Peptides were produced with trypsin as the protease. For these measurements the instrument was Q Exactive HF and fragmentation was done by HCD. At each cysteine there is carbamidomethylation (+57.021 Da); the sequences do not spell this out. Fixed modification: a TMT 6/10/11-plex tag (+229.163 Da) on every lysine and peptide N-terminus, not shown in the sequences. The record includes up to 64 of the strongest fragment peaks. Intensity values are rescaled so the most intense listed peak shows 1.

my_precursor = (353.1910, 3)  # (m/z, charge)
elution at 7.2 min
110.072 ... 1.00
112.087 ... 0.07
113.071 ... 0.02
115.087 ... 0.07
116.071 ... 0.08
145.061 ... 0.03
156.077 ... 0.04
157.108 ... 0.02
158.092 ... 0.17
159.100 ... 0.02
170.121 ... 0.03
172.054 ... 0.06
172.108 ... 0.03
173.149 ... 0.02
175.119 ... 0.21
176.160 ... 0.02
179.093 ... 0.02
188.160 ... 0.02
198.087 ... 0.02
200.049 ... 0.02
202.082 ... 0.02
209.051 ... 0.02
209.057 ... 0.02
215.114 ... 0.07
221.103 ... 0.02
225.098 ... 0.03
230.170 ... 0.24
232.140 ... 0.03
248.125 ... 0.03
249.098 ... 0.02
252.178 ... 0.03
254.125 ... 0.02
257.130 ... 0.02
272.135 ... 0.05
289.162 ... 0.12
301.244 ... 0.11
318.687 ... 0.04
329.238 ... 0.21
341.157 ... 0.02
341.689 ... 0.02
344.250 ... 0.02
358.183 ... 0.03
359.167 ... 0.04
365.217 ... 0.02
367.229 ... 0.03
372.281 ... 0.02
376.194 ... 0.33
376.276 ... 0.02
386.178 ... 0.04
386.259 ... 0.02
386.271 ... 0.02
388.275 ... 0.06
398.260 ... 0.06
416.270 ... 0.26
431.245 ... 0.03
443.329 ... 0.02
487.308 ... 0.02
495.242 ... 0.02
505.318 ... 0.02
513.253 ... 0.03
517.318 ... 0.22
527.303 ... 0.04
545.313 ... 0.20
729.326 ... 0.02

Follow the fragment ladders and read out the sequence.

The precursor is at m/z 353.1910, its charge is 3+, and its neutral mass is 1056.551 Da.

In the y series, reading runs from the C-terminus and begins at water plus a proton (19.018):
y1 175.119: +156.101 = R
y2 232.140: +57.021 = G
y3 289.162: +57.022 = G
y4 376.194: +87.032 = S
y5 513.253: +137.059 = H
y7 729.326: +216.073 = a gap that fits D + T, or E + S (order open)
Gap from the last y ion to MH+: 328.23 = V with the terminal +229.16

Stepping through the b ions from the N-terminus, beginning from a proton (1.007):
b1 329.238: +328.231 = V with the terminal +229.16
b2 416.270: +87.032 = S
b3 545.313: +129.043 = E

matched_peptide = VSEHSGGR; calculated_mass = 1056.552 Da.

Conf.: 0.99
Matched peaks:
110.072,Imm-H
376.194,y4
416.270,b2
230.170,whole tag
517.318,a3
175.119,y1
329.238,b1
545.313,b3
158.092,y1-17
289.162,y3
301.244,a1
112.087,Imm-R-17
215.114,y2-17
388.275,a2
398.260,b2-18
272.135,y3-17
359.167,y4-17
527.303,b3-18
358.183,y4-18
513.253,y5
225.098,int HS
248.125,y5-18^2
232.140,y2
145.061,int SG
341.689,b4^2
257.130,y5^2
729.326,y7
495.242,y5-18
202.082,int SGG
157.108,y1-18